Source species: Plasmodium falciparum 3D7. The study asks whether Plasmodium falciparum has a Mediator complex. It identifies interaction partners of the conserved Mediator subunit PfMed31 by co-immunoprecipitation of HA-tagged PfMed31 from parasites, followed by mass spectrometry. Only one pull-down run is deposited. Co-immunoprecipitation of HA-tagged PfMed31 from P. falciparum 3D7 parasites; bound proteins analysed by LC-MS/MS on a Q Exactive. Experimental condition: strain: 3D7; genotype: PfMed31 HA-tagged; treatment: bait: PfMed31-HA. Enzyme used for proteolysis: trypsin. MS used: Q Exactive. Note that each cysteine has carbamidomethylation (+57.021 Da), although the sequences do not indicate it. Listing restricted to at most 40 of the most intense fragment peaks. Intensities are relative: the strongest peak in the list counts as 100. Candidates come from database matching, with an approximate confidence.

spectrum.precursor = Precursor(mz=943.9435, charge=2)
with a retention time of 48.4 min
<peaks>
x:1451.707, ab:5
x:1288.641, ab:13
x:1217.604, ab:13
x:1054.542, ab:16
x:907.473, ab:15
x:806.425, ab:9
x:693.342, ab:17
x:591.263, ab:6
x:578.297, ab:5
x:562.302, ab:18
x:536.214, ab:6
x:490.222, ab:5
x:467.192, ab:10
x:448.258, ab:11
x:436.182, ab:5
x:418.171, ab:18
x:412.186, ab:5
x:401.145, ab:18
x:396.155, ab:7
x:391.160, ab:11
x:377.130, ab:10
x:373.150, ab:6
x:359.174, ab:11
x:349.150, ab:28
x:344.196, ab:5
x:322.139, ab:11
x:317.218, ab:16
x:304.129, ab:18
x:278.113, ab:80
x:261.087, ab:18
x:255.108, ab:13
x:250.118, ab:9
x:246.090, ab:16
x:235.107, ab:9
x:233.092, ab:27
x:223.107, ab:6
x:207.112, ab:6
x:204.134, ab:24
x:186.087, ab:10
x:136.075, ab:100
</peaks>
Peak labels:
  204.134 y2 +GK
  317.218 y3 +I
  448.258 y4 +M
  562.302 y5 +N
  693.342 y6 +M
  806.425 y7 +L
  907.473 y8 +T
  1054.542 y9 +F
  1217.604 y10 +Y
  1288.641 y11 +A
  1451.707 y12 +Y
  278.113 b2 +YN
  349.150 b3 +A
  436.182 b4 +S
  261.087 b2-17
  418.171 b4-18
  250.118 a2
  186.087 internal NA
  207.112 internal YA-28
  235.107 internal YA
  246.090 internal MN
  304.129 internal ASY-18
  322.139 internal ASY
  359.174 internal LMN
  377.130 internal MNM
  412.186 internal YFT
  136.075 immonium Y
Best hit: YNASYAYFTLMNMIGK (secure, 99%)
Calculated monoisotopic mass: 1885.8743 Da; Precursor mass error: -1.0 ppm; Intensity explained: 80%; Bond coverage: 13 of 15; Taxon: Plasmodium falciparum; Stretches of unproven order: Y1-N2, G15-K16